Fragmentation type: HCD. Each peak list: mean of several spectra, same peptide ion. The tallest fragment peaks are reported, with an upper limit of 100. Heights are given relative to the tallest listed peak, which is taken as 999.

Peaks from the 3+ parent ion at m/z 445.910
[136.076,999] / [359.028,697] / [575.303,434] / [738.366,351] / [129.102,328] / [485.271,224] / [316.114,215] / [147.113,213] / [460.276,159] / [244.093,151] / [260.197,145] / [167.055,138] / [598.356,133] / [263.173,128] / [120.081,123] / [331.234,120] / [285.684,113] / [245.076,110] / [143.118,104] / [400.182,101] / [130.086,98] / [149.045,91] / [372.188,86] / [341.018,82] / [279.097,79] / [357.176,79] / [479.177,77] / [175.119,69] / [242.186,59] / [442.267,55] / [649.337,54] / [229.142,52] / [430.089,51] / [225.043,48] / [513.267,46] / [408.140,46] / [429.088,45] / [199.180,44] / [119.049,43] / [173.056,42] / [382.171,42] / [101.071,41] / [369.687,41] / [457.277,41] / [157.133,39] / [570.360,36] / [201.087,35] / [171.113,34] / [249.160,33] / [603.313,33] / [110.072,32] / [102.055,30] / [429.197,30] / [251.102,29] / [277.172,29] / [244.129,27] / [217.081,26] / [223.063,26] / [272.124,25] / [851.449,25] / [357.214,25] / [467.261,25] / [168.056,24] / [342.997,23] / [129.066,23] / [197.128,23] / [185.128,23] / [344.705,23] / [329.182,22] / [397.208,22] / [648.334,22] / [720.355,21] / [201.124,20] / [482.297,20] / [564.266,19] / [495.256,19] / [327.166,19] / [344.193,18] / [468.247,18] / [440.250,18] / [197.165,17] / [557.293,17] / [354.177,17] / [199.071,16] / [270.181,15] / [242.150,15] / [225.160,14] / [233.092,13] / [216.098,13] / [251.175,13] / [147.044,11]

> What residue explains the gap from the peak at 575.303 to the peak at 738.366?
Spacing 163.063 -> tyrosine (Y), residue mass 163.063.

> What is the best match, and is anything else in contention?
  LKDGALYDEALK (0.99)

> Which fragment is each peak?
int(GA-CO) = 101.07 | E immonium = 102.06 | int(GA) = 129.07 | y1-H2O+ = 129.10 | y1-NH3+ = 130.09 | Y immonium = 136.08 | y1+ = 147.11 | int(AL-CO) = 157.13 | int(DG) = 173.06 | int(AL) = 185.13 | int(EA) = 201.09 | int(DE-CO) = 217.08 | b2-NH3+ = 225.16 | int(GAL) = 242.15 | b2+ = 242.19 | int(DGA) = 244.09 | int(KD) = 244.13 | int(DE) = 245.08 | int(YD-CO) = 251.10 | y2+ = 260.20 | int(YD) = 279.10 | int(DEA) = 316.11 | y3+ = 331.23 | int(DGAL) = 357.18 | b3+ = 357.21 | y6++ = 369.69 | int(KDGA) = 372.19 | b4-NH3+ = 397.21 | int(YDE) = 408.14 | int(DEAL) = 429.20 | y4-H2O+ = 442.27 | a5+ = 457.28 | y4+ = 460.28 | b5-H2O+ = 467.26 | b5-NH3+ = 468.25 | int(YDEA) = 479.18 | b5+ = 485.27 | y5-H2O+ = 557.29 | a6+ = 570.36 | y5+ = 575.30 | b6+ = 598.36 | y6-H2O+ = 720.36 | y6+ = 738.37 | y7+ = 851.45

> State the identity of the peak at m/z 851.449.
At m/z 851.449: y7+, corresponding to the last 7 residues (LYDEALK), charge 1+.